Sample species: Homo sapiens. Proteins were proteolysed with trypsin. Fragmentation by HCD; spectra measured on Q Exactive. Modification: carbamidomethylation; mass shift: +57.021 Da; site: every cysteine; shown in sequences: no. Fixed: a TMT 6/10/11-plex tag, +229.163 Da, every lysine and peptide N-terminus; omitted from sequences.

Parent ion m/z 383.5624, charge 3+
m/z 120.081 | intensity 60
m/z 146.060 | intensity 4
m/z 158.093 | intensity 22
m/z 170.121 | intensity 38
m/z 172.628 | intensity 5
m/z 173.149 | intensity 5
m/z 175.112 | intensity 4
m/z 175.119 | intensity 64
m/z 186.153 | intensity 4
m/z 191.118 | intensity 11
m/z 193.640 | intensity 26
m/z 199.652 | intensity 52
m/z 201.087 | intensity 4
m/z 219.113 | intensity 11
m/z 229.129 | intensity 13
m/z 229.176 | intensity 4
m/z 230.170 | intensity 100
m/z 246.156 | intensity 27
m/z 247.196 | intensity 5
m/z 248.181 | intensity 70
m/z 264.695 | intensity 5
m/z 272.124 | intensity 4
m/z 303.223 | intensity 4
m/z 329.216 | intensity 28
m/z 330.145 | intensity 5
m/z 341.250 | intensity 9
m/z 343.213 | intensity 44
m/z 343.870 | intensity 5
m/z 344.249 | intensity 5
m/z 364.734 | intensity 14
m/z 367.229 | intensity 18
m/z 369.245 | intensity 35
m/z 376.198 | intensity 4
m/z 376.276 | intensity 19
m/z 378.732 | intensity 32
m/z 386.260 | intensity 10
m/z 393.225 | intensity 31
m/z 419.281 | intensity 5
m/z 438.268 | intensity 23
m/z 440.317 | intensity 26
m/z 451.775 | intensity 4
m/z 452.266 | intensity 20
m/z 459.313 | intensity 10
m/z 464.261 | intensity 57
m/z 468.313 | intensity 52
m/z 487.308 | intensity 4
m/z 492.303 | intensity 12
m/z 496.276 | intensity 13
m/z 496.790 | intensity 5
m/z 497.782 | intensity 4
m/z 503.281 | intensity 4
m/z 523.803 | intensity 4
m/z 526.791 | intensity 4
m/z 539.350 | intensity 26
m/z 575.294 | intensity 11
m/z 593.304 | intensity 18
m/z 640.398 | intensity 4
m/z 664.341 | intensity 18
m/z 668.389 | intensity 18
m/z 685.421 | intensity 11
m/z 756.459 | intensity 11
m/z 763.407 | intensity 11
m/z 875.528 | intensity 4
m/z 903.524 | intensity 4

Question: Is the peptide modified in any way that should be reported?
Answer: No, there is none to report.

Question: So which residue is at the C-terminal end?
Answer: Arginine (R)

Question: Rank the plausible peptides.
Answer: RVAEAFAR
Estimated confidence: 99%

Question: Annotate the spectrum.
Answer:
m/z 120.081: imm. F
m/z 158.093: y1-17
m/z 175.119: y1
m/z 191.118: internal AF-28
m/z 193.640: b1^2+
m/z 201.087: internal AE
m/z 219.113: internal AF
m/z 229.129: y2-17
m/z 230.170: intact tag
m/z 246.156: y2
m/z 272.124: internal AEA
m/z 343.213: b4^2+
m/z 376.198: y3-17
m/z 378.732: b5^2+
m/z 393.225: y3
m/z 452.266: b6^2+
m/z 464.261: y4
m/z 468.313: b2-17
m/z 539.350: b3-17
m/z 575.294: y5-18
m/z 593.304: y5
m/z 664.341: y6
m/z 668.389: b4-17
m/z 685.421: b4
m/z 756.459: b5
m/z 763.407: y7
m/z 875.528: a6
m/z 903.524: b6